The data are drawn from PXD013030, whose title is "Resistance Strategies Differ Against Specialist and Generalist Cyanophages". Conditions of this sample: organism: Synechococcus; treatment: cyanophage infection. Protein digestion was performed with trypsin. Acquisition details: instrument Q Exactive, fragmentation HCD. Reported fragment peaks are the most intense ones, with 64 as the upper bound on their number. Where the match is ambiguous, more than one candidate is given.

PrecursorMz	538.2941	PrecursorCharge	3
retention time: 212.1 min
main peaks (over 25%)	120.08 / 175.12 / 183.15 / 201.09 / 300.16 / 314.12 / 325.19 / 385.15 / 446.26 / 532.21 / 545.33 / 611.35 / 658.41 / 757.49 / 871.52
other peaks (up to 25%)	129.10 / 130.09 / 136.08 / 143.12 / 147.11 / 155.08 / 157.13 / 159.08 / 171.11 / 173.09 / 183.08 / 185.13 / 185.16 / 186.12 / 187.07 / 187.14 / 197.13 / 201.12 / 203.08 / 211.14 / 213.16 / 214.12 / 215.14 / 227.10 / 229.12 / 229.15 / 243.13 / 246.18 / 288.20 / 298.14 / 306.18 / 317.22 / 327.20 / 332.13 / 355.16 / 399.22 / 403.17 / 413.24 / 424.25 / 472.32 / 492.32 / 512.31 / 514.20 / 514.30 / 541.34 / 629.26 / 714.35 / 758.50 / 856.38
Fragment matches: [(147.11, "y1 +K"), (246.18, "y2 +V"), (317.22, "y3 +A"), (446.26, "y4 +E"), (545.33, "y5 +V"), (658.41, "y6 +I"), (757.49, "y7 +V"), (871.52, "y8 +N"), (541.34, "y10++ +PL"), (201.09, "b2 +EA"), (332.13, "b3 +M"), (403.17, "b4 +A"), (532.21, "b5 +E"), (629.26, "b6 +P"), (856.38, "b8 +LN"), (129.10, "y1-H2O"), (130.09, "y1-NH3"), (229.15, "y2-NH3"), (183.08, "b2-H2O"), (314.12, "b3-H2O"), (385.15, "b4-H2O"), (514.20, "b5-H2O"), (173.09, "a2"), (143.12, "AV-CO internal"), (171.11, "AV internal"), (183.15, "PL-CO internal"), (185.16, "VI-CO internal"), (186.12, "NV-CO internal"), (201.12, "VE-CO internal"), (203.08, "AM internal"), (211.14, "PL internal"), (213.16, "VI internal"), (214.12, "NV internal"), (227.10, "EP internal"), (229.12, "VE internal"), (298.14, "AEP internal"), (300.16, "VEA internal"), (325.19, "PLN internal"), (327.20, "LNV internal"), (399.22, "VEAV internal"), (413.24, "IVEA internal"), (424.25, "PLNV internal")]
Top candidate: EAMAEPLNVIVEAVK (99%)
Mods: none; Elemental formula: C71H121N17O23S; Matched intensity: 76%; Precursor neutral mass: 1611.860 Da; Order not fixed by the main ion series: E1-A2